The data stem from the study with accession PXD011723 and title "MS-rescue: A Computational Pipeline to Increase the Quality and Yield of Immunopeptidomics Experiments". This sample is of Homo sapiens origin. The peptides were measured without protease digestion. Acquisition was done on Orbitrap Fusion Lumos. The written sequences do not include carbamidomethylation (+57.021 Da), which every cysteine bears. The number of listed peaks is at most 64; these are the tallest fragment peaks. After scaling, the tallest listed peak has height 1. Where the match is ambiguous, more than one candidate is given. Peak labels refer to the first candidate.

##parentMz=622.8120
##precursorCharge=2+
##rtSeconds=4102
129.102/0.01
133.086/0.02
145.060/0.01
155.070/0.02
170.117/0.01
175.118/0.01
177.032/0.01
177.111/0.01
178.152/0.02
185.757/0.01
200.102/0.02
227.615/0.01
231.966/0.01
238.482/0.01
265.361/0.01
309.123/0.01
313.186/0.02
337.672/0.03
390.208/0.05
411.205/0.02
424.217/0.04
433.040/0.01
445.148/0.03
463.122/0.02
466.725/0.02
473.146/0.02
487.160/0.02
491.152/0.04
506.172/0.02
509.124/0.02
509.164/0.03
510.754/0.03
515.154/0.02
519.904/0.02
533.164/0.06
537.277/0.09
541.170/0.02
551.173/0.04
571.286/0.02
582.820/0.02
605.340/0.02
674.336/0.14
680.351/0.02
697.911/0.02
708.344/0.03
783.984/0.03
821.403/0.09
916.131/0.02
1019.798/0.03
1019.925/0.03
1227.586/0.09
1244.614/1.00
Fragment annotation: y(1) = 175.118; y(3) = 390.208; y(4) = 537.277; y(5) = 674.336; y(5)++ = 337.672; y(6) = 821.403; y(6)++ = 411.205; y(8)++ = 510.754; b(4) = 424.217; b(5) = 571.286; b(6) = 708.344; y(7)-NH3++ = 466.725; a(6) = 680.351; parent = 1244.614; int(LAQ) = 313.186
Likeliest peptide: (-17.03)-QLAQFHFTNR
Posterior probability: 99%
Also possible: none
Modifications: cyclisation to pyroglutamate on the N-terminus | Chemical formula: C57H81N17O15 | Bonds covered: 6 of 9 | Source protein: Prostate tumor-overexpressed gene 1 protein (PTOV1, Q86YD1) | Protein's organism: Homo sapiens